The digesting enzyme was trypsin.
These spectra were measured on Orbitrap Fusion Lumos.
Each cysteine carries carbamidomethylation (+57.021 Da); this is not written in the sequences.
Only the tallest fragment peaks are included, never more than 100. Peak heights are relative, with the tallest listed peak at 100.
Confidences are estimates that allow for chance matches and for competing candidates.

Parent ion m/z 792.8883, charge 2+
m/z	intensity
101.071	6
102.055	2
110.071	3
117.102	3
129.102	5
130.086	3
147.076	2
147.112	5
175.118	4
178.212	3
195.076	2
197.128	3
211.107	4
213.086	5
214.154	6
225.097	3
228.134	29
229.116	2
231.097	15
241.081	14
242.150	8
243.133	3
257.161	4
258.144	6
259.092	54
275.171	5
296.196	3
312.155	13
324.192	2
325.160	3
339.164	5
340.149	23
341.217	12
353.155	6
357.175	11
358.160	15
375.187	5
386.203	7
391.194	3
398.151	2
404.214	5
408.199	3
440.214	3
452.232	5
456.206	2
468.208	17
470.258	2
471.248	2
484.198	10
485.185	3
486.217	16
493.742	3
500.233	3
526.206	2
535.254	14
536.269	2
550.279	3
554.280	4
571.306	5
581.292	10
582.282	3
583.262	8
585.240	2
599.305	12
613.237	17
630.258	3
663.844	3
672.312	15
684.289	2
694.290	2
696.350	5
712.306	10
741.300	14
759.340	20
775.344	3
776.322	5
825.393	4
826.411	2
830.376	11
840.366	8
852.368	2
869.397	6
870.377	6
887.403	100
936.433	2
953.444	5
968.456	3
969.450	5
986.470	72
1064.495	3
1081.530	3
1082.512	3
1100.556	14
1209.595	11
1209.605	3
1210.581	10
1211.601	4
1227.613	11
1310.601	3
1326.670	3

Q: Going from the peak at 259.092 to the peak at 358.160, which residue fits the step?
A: A difference of 99.068 is observed; it matches valine (V), residue mass 99.068.

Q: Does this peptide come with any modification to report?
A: No, nothing to report.

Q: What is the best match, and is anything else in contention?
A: {"EEVQLVGASHMEQK": 0.99}

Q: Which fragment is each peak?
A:
* 101.071 = imm(Q)
* 102.055 = a1
* 110.071 = imm(H)
* 129.102 = y1-H2O
* 130.086 = y1-NH3
* 147.112 = y1
* 211.107 = int EV-H2O
* 214.154 = int QL-CO
* 225.097 = int SH
* 228.134 = int VQ
* 229.116 = int EV
* 231.097 = a2
* 241.081 = b2-H2O
* 242.150 = int QL
* 257.161 = y2-H2O
* 258.144 = y2-NH3
* 259.092 = b2
* 275.171 = y2
* 339.164 = int EVQ-H2O
* 340.149 = b3-H2O
* 341.217 = int VQL
* 353.155 = int GASH
* 357.175 = int EVQ
* 358.160 = b3
* 386.203 = y3-H2O
* 398.151 = int HME
* 404.214 = y3
* 468.208 = b4-H2O
* 470.258 = int EVQL
* 486.217 = b4
* 493.742 = y9(2+)
* 526.206 = int HMEQ
* 535.254 = y4
* 550.279 = y10(2+)
* 571.306 = a5
* 581.292 = b5-H2O
* 582.282 = b5-NH3
* 599.305 = b5
* 663.844 = y12(2+)
* 672.312 = y5
* 759.340 = y6
* 830.376 = y7
* 869.397 = y8-H2O
* 870.377 = y8-NH3
* 887.403 = y8
* 968.456 = y9-H2O
* 969.450 = y9-NH3
* 986.470 = y9
* 1209.605 = y11-H2O
* 1210.581 = y11-NH3
* 1227.613 = y11
* 1310.601 = b12
* 1326.670 = y12

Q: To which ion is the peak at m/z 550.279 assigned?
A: The peak at m/z 550.279 is assigned to y10(2+), which represents the last 10 residues (LVGASHMEQK), charge 2+.

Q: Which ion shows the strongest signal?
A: The peak at m/z 887.403 is y8: the last 8 residues (GASHMEQK), charge 1+.